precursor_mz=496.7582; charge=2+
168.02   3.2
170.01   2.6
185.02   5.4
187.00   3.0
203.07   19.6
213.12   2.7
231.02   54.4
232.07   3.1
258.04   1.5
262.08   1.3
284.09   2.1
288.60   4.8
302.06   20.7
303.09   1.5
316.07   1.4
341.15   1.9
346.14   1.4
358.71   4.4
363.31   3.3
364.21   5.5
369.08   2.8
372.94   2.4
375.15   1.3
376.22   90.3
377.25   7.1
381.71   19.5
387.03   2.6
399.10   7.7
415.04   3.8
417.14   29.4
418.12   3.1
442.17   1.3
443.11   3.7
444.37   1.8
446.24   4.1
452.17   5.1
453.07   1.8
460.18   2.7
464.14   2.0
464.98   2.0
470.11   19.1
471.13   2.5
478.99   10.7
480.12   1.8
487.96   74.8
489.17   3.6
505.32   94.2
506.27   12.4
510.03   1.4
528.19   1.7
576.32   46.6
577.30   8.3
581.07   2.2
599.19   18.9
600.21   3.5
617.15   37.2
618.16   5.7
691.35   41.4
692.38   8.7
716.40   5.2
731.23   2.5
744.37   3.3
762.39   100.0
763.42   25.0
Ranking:
  TEADAEK(tmt), 0.99
Chemical formula: C38[13C]4H70N9[15N]O17 | Monoisotopic mass: 991.5025 Da | Mass error: -0.7 ppm | Explained intensity: 88% | Backbone bonds with an ion: 6 of 6 | Protein match: Nucleolin (NCL, P19338) | Species: Homo sapiens | Residues whose order the peaks leave open: none
Annotated peaks: 376.22 y1, 505.32 y2, 576.32 y3, 691.35 y4, 762.39 y5, 381.71 y5++, 446.24 y6++, 231.02 b2, 302.06 b3, 417.14 b4, 617.15 b6, 744.37 y5-H2O, 213.12 b2-H2O, 284.09 b3-H2O, 399.10 b4-H2O, 470.11 b5-H2O, 599.19 b6-H2O, 203.07 a2, 460.18 a5, 487.96 prec-H2O++, 377.25 y1 isotope, 418.12 b4 isotope, 471.13 b5-H2O isotope, 506.27 y2 isotope, 577.30 y3 isotope, 600.21 b6-H2O isotope, 618.16 b6 isotope, 692.38 y4 isotope, 763.42 y5 isotope

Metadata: The sample derives from Homo sapiens. Recorded for this sample: strain: SH-SY5Y; material: cell lysate; extract: streptavidin enrichment of probe-labelled proteins. Enzyme used for proteolysis: trypsin. Mass spectrometer Orbitrap Fusion Lumos, fragmentation CID. Fragment masses are of low resolution, good to about 0.5 m/z.